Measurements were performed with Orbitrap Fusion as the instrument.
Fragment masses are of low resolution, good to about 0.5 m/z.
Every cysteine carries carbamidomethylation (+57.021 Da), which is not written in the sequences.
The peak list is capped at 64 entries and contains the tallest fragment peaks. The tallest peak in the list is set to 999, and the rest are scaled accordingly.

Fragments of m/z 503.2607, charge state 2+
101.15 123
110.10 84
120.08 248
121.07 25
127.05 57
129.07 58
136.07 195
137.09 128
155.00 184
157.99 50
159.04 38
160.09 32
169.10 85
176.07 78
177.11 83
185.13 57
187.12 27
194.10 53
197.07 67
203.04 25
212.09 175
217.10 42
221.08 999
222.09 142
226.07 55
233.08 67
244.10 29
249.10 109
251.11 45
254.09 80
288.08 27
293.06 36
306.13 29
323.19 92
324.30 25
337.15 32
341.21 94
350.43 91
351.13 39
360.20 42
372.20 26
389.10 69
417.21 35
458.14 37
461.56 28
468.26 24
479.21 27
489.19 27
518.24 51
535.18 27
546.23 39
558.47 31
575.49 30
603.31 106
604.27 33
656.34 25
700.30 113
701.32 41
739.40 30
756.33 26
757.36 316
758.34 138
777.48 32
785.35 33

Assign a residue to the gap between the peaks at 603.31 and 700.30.
Delta = 96.99; match: proline (P) (residue mass 97.05).

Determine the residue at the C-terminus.
K, lysine.

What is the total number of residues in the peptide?
It has 9 residues.

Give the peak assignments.
mz,ion
155.00,y1 +K[+8.0142]
212.09,y2 +G
341.21,y3 +E
603.31,y5 +VY
700.30,y6 +P
757.36,y7 +G
249.10,b2 +TF
306.13,b3 +G
194.10,y2-H2O
323.19,y3-H2O
739.40,y7-H2O
288.08,b3-H2O
221.08,a2
120.08,immonium F
136.07,immonium Y
604.27,y5 13C
701.32,y6 13C
758.34,y7 13C

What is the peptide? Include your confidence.
- TFGPVYEGK[+8.0142], probability 99%

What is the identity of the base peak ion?
Assignment for m/z 221.08: a2, i.e. the first 2 residues (TF), charge 1+, minus CO.

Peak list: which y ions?
y1, y2, y3, y5, y6 and y7.